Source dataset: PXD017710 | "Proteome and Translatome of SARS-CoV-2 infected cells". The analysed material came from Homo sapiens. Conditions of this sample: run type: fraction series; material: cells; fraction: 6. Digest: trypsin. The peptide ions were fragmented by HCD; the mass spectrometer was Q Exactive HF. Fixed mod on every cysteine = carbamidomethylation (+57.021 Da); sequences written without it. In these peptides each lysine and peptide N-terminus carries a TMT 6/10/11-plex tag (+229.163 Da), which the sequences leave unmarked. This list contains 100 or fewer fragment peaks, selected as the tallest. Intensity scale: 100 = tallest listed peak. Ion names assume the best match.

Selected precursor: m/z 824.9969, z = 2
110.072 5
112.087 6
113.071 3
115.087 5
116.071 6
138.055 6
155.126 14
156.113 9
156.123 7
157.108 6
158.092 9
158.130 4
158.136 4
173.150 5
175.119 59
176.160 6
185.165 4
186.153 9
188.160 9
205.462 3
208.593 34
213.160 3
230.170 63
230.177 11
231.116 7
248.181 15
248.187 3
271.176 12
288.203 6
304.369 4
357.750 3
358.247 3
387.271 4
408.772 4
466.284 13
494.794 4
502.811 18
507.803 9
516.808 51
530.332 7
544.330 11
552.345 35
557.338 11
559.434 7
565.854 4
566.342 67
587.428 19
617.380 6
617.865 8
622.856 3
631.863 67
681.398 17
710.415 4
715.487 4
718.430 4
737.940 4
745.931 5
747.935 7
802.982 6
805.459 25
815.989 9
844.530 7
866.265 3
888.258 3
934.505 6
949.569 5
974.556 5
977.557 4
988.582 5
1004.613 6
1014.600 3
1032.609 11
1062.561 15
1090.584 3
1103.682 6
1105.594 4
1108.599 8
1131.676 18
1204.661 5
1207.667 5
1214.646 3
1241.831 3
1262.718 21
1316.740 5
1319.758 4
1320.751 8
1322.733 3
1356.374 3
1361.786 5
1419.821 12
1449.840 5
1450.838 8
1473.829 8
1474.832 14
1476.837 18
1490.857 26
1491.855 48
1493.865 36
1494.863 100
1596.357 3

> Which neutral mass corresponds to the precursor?
Neutral mass: 1647.979 Da; formula: (m/z − 1.00728) × 2.

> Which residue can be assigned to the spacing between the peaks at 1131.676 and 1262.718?
The gap equals 131.042 and corresponds to methionine (M), which has a residue mass of 131.040.

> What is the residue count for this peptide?
10 residues long.

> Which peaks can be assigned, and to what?
y(1) = 175.119, y(2) = 288.203, y(3) = 387.271, y(5) = 617.380, y(6) = 718.430, y(7) = 805.459, y(8) = 934.505, y(9) = 1062.561, b(1) = 587.428, b(2) = 715.487, b(3) = 844.530, b(5) = 1032.609, b(5)²⁺ = 516.808, b(6) = 1131.676, b(6)²⁺ = 566.342, b(7) = 1262.718, b(7)²⁺ = 631.863, b(8) = 1361.786, b(8)²⁺ = 681.398, b(9)²⁺ = 737.940, y(1)-H2O = 157.108, y(1)-NH3 = 158.092, y(2)-NH3 = 271.176, b(5)-H2O = 1014.600, b(5)-H2O²⁺ = 507.803, b(6)-H2O²⁺ = 557.338, b(7)-H2O²⁺ = 622.856, a(1) = 559.434, a(5) = 1004.613, a(6) = 1103.682, prec-H2O²⁺ = 815.989, imm. R-NH3 = 112.087, cleaved tag = 230.170

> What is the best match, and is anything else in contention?
KQESTVMVLR
Match probability: 99%

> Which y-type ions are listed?
y1, y2, y3, y5, y6, y7, y8 and y9.

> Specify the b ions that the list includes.
b1, b2, b3, b5, b6, b7, b8 and b9.

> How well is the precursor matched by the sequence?
Theoretical m/z = 824.9947, thus error = +2.7 ppm.